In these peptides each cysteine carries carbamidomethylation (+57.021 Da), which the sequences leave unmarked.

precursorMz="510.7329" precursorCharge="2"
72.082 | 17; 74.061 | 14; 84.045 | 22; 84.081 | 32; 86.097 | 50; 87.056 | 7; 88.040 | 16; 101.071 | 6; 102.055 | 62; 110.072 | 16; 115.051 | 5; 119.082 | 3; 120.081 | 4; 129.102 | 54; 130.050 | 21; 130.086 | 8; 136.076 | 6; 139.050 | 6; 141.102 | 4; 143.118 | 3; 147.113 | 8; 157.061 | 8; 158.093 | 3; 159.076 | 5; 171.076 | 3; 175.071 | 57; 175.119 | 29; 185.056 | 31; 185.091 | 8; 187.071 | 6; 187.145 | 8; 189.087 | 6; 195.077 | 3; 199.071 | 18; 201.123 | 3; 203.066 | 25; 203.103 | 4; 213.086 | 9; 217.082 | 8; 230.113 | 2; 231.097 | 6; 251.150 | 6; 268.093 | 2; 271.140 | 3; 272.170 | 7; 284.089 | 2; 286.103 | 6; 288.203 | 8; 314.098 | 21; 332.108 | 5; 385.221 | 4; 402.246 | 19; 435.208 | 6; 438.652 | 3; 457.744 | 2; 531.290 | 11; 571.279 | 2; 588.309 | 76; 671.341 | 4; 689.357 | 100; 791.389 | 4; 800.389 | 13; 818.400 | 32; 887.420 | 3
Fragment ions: immonium T at 74.061; immonium E-H2O at 84.045; immonium L/I at 86.097; immonium N at 87.056; a1 at 88.040; immonium E at 102.055; y1-NH3 at 158.093; internal-TG at 159.076; a2 at 175.071; y1 at 175.119; b2-H2O at 185.056; internal-GE at 187.071; internal-SE-CO at 189.087; internal-SE-H2O at 199.071; b2 at 203.066; internal-ET-CO at 203.103; internal-ET-H2O at 213.086; internal-SE at 217.082; internal-ET at 231.097; y2 at 288.203; b3-H2O at 314.098; b3 at 332.108; y3-NH3 at 385.221; y3 at 402.246; y4 at 531.290; y5-NH3 at 571.279; y5 at 588.309; y6-H2O at 671.341; y6 at 689.357; y7-H2O at 800.389; y7 at 818.400; y8-H2O at 887.420
Putative peptide: DSETGENIR [0.99]
Modifications: none
Monoisotopic mass: 1019.4520 Da
Explained intensity: 72%
Bond coverage: 7 of 8
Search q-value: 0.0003
Source protein: Stress-70 protein, mitochondrial (Hspa9, P38647)
Location: 626-634
Order not fixed by the main ion series: D1-S2

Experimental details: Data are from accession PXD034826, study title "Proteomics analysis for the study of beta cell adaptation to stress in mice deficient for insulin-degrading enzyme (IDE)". The analysed material came from Mus musculus. Proteolysis was carried out with trypsin. Which instrument? timsTOF. Where isotope peaks gave a fragment's charge, it was converted to its singly charged m/z.